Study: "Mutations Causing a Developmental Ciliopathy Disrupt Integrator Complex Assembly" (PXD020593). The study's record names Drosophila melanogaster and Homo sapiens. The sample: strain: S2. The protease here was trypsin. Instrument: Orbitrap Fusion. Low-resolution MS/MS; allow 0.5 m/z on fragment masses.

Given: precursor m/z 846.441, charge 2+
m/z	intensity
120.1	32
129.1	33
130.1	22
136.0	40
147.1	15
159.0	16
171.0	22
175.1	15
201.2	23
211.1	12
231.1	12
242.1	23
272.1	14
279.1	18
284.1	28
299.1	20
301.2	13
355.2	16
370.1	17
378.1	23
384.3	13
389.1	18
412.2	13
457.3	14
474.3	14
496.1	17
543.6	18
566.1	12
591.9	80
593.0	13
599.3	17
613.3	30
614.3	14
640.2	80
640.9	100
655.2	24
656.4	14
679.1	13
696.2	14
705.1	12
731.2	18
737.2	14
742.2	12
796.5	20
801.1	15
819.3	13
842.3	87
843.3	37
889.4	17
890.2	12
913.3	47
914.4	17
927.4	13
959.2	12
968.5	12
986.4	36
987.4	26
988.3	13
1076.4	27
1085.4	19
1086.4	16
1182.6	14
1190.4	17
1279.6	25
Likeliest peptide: IGLAFNYAPGNENALK - secure
Modifications: none
Intensity explained: 35%
Bond coverage: 8 of 15
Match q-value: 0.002
Protein match: Protein 4.1 homolog (cora, Q9V8R9)
Position in protein: 605-620
Organism: Drosophila melanogaster
Precursor neutral mass: 1690.867 Da
Order not shown by the fragments: I1-G2, P9-L15
Annotated peaks: 120.1: imm F, 129.1: y1-H2O, 136.0: imm Y, 147.1: y1, 171.0: b2, 242.1: y2-H2O, 284.1: b3, 355.2: b4, 457.3: y9 2+, 474.3: a5, 599.3: b6-NH3, 842.3: y8, 843.3: y8 13C, 913.3: y9, 914.4: y9 13C, 986.4: b10-H2O, 1076.4: y10, 1190.4: y11